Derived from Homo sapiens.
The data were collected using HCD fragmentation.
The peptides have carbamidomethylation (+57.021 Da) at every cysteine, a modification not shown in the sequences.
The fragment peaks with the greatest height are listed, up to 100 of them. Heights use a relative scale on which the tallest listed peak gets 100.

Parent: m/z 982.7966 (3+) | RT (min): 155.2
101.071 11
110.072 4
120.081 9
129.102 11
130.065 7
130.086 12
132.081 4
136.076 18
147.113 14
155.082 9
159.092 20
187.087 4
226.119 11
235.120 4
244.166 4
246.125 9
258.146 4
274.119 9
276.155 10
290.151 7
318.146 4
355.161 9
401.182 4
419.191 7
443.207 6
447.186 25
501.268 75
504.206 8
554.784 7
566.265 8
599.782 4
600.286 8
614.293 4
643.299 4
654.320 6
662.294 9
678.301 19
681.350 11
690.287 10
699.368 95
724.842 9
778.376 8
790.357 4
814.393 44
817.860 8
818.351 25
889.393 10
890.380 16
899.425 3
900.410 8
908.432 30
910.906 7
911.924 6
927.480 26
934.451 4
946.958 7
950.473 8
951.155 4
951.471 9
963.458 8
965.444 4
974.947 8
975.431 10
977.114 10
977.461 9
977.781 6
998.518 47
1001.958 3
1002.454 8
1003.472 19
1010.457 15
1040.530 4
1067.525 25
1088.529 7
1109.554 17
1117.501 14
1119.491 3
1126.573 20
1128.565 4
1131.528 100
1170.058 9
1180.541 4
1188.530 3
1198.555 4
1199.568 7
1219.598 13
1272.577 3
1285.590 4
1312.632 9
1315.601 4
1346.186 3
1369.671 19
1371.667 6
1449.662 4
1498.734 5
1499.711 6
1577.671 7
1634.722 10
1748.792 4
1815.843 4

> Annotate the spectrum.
{"y1 +K": 147.113, "y2 +E": 276.155, "y4 +PQ": 501.268, "y6 +PT": 699.368, "y7 +D": 814.393, "y8 +L": 927.480, "y9 +A": 998.518, "y10 +Q": 1126.573, "y11 +W": 1312.632, "y12 +G": 1369.671, "y13 +E": 1498.734, "y16 +PGY": 1815.843, "y16++": 908.432, "b2 +SW": 274.119, "b5 +M(ox)TR": 678.301, "b7 +PD": 890.380, "b8 +L": 1003.472, "b9 +Q": 1131.528, "b9++": 566.265, "b11 +PG": 1285.590, "b11++": 643.299, "b12++ +Y": 724.842, "b14 +EG": 1634.722, "b14++": 817.860, "b15++ +W": 910.906, "b16++ +Q": 974.947, "b17++ +A": 1010.457, "y1-H2O": 129.102, "y1-NH3": 130.086, "y2-H2O": 258.146, "y6-H2O": 681.350, "y10-NH3": 1109.554, "y10-H2O++": 554.784, "y16-H2O++": 899.425, "y17-H2O++": 963.458, "b9-CH4SO": 1067.525, "b17-NH3++": 1001.958, "a2": 246.125, "prec-NH3+++": 977.114, "internal PG": 155.082, "internal QP": 226.119, "internal PGY": 318.146, "internal PQE": 355.161, "internal GWQA": 443.207, "internal PGYE": 447.186, "internal PGYEG": 504.206, "internal PGYEGW": 690.287, "immonium Q": 101.071, "immonium Y": 136.076, "immonium W": 159.092}

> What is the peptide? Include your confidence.
SWM(ox)TRPDLQPGYEGWQALDPTPQEK 0.99

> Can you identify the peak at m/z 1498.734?
Ion: y13. m/z: 1498.734. Corresponds to the last 13 residues (EGWQALDPTPQEK), charge 1+.

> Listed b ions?
b2, b5, b7, b8, b9, b11, b12, b14, b15, b16 and b17.

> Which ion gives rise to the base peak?
m/z 1131.528 = b9; the first 9 residues (SWMTRPDLQ), charge 1+.